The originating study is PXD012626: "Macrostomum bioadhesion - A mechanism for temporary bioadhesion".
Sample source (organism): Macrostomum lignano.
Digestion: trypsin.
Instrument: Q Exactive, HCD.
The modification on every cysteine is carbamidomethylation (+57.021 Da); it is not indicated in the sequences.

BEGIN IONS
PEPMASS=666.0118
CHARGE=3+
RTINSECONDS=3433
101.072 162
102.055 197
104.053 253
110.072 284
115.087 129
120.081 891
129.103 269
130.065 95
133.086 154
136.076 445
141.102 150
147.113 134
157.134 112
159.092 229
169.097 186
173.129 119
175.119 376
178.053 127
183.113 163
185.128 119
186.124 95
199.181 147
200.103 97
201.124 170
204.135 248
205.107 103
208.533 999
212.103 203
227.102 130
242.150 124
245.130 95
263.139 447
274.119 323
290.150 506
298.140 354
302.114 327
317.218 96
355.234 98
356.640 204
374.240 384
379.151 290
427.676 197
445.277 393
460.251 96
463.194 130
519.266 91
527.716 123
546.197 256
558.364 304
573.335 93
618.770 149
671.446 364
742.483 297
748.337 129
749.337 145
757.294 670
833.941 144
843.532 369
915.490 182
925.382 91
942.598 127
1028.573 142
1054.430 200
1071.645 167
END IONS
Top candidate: SPSCNPNPAEVTALIAGLGK - 0.98
Molecular formula: C85H142N24O29S
Theoretical neutral mass: 1995.0095 Da
Backbone bonds with an ion: 13 of 19
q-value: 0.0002
Order taken from the database: S1-N5, P6-N7, P8-A9
Peaks accounted for:
147.113 → y1
204.135 → y2
317.218 → y3
374.240 → y4
445.277 → y5
558.364 → y6
671.446 → y7
742.483 → y8
843.532 → y9
942.598 → y10
1071.645 → y11
546.197 → b5
757.294 → b7
925.382 → b9
1054.430 → b10
129.103 → y1-H2O
186.124 → y2-H2O
242.150 → int IAG
298.140 → int PAE
355.234 → int LIAG
102.055 → immonium E